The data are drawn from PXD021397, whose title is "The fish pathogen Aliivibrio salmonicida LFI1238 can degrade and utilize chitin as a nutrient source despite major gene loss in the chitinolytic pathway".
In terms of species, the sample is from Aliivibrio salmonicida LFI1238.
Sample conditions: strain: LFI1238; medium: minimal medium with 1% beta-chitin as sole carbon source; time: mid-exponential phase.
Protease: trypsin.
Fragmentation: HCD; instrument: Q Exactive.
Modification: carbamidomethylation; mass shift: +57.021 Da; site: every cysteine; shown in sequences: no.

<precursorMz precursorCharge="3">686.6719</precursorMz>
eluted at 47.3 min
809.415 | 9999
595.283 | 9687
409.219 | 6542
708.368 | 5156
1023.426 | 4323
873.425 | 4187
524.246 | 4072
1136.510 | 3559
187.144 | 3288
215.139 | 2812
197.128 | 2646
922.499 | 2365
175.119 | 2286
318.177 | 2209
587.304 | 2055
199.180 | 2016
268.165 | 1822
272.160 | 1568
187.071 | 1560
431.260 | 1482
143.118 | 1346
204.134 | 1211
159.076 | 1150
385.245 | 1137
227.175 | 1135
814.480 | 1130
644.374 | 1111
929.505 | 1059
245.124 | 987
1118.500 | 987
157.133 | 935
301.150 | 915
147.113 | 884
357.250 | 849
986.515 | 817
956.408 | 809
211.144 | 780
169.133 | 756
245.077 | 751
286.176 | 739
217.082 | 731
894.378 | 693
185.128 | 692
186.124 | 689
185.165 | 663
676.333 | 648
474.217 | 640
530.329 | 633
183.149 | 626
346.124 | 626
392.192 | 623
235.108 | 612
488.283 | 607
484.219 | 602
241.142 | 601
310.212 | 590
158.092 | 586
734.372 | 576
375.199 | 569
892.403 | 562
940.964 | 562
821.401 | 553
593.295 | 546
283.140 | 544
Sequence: ADESFKTDEIITLADFSR (almost certain)
Modified residues: none
Error: -0.7 ppm
Share of listed intensity explained: 69%
Source protein: Elongation factor P-like protein (VSAL_I1536, B6ELB8)
Residues: 52-69
Precursor neutral mass: 2056.994 Da
Annotation:
  157.133 internal-LA-CO
  158.092 y1-NH3
  159.076 a2
  175.119 y1
  185.128 internal-LA
  187.071 b2
  187.144 internal-IT-CO
  197.128 internal-IT-H2O
  199.180 internal-II-CO
  215.139 internal-IT
  217.082 internal-ES
  227.175 internal-II
  235.108 internal-SF
  245.077 internal-DE
  245.124 y2-NH3
  268.165 internal-TLA-H2O
  286.176 internal-TLA
  346.124 internal-TDE
  392.192 y3-NH3
  409.219 y3
  474.217 internal-KTDE
  524.246 y4
  595.283 y5
  708.368 y6
  809.415 y7
  894.378 b8
  922.499 y8
  1023.426 b9
  1118.500 b10-H2O
  1136.510 b10